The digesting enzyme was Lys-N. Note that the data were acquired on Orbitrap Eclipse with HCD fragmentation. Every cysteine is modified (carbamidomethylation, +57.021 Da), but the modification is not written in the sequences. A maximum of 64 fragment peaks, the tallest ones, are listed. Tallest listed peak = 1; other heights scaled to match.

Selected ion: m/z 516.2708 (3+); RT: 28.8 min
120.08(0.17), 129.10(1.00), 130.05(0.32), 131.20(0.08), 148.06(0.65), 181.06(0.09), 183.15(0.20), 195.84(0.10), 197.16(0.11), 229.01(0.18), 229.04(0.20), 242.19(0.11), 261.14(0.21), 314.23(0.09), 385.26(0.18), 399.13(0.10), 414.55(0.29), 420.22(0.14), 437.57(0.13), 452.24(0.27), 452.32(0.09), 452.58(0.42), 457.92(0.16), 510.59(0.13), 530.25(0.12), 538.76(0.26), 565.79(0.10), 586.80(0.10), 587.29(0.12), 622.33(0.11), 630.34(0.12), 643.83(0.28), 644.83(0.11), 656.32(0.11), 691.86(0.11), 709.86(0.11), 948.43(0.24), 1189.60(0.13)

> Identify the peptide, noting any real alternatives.
1) KLKECCEKPLLE (very high, 99%)

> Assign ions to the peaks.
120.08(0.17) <n/a>, 129.10(1.00) <n/a>, 130.05(0.32) <y1-H2O>, 131.20(0.08) <n/a>, 148.06(0.65) <y1>, 181.06(0.09) <n/a>, 183.15(0.20) <n/a>, 195.84(0.10) <n/a>, 197.16(0.11) <n/a>, 229.01(0.18) <n/a>, 229.04(0.20) <n/a>, 242.19(0.11) <b2>, 261.14(0.21) <y2>, 314.23(0.09) <n/a>, 385.26(0.18) <n/a>, 399.13(0.10) <n/a>, 414.55(0.29) <n/a>, 420.22(0.14) <n/a>, 437.57(0.13) <n/a>, 452.24(0.27) <n/a>, 452.32(0.09) <internal KPLL>, 452.58(0.42) <n/a>, 457.92(0.16) <n/a>, 510.59(0.13) <prec-NH3+++>, 530.25(0.12) <b8-NH3++>, 538.76(0.26) <b8++>, 565.79(0.10) <n/a>, 586.80(0.10) <n/a>, 587.29(0.12) <b9++>, 622.33(0.11) <n/a>, 630.34(0.12) <n/a>, 643.83(0.28) <b10++>, 644.83(0.11) <n/a>, 656.32(0.11) <n/a>, 691.86(0.11) <b11-NH3++>, 709.86(0.11) <y11++>, 948.43(0.24) <b7>, 1189.60(0.13) <n/a>

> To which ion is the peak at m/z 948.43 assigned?
mz=948.43; ion=b7; description=the first 7 residues (KLKECCE), charge 1+

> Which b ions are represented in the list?
b2, b7, b8, b9 and b10.